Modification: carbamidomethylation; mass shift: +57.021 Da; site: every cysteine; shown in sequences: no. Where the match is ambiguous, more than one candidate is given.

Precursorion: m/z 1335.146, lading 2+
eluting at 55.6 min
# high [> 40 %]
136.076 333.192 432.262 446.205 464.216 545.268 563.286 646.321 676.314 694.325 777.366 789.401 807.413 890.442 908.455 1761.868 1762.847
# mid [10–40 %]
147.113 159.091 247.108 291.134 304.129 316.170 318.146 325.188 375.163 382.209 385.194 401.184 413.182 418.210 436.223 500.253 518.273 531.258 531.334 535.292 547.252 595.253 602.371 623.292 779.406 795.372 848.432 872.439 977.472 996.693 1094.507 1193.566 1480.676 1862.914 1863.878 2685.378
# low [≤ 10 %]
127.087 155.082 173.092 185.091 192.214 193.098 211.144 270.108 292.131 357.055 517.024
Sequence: AGYTAVMITPLASAETN(+0.98)EDMAVVWK
ID confidence: firm, 99%
Elemental formula: C118H185N27O39S2; Matched intensity: 70%; Bond coverage: 15 of 24; Source protein: KN motif and ankyrin repeat domain-containing protein 4 (KANK4, Q5T7N3); Protein's organism: Homo sapiens; Observed mass: 2668.277 Da; Residues whose order the peaks leave open: A1-Y3, T4-A5, P10-A12, S13-E15, T16-N17, D19-M20
Ions assigned:
147.113  y1+
333.192  y2+
432.262  y3+
531.334  y4+
602.371  y5+
848.432  y7+
977.472  y8+
1193.566  y10+
1480.676  y13+
1761.868  y16+
1862.914  y17+
292.131  b3+
464.216  b5+
563.286  b6+
694.325  b7+
807.413  b8+
908.455  b9+
316.170  y2-NH3+
872.439  y16-H2O++
375.163  b4-H2O+
446.205  b5-H2O+
545.268  b6-H2O+
676.314  b7-H2O+
789.401  b8-H2O+
890.442  b9-H2O+
436.223  a5+
535.292  a6+
155.082  TA-H2O internal
173.092  TA internal
211.144  PL internal
136.076  Y immonium
159.091  W immonium

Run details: The sample material stems from Homo sapiens. The protease here was trypsin. Dissociation method: HCD.